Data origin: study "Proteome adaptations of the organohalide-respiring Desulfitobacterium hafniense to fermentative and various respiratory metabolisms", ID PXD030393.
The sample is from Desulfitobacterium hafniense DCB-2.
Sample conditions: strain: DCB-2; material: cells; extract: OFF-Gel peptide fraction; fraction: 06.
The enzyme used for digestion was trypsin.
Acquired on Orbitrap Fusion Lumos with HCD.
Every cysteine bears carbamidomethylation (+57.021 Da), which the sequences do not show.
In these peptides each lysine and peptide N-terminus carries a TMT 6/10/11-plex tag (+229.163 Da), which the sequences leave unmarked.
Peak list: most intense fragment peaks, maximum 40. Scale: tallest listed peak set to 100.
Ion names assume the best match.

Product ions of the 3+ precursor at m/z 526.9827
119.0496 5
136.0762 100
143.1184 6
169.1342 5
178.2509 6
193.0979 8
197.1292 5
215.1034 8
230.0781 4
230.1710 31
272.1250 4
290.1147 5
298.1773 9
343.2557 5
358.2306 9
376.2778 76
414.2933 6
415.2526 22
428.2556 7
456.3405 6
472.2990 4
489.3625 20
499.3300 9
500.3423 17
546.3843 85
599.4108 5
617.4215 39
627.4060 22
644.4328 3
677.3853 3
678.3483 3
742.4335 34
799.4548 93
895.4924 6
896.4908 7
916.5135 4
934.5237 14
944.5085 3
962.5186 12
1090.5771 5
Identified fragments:
  376.2778 y(1) +K
  489.3625 y(2) +L
  546.3843 y(3) +G
  617.4215 y(4) +A
  358.2306 b(1) +Q
  415.2526 b(2) +G
  627.4060 b(4) +LV
  742.4335 b(5) +D
  799.4548 b(6) +G
  962.5186 b(7) +Y
  1090.5771 b(9) +AG
  599.4108 y(4)-H2O
  934.5237 y(7)-H2O
  944.5085 b(7)-H2O
  500.3423 a(3)
  215.1034 internal VD
  272.1250 internal VDG
  136.0762 Y immonium
  230.1710 whole tag
Putative peptide: QGLVDGYAGLK
Confidence in the match: very high
Mods: only the fixed ones | Molecular formula: C66[13C]8H121N15[15N]2O20 | Error: +5.0 ppm | Intensity explained: 84% | Cleavages seen: 9 of 10 | Precursor neutral mass: 1577.926 Da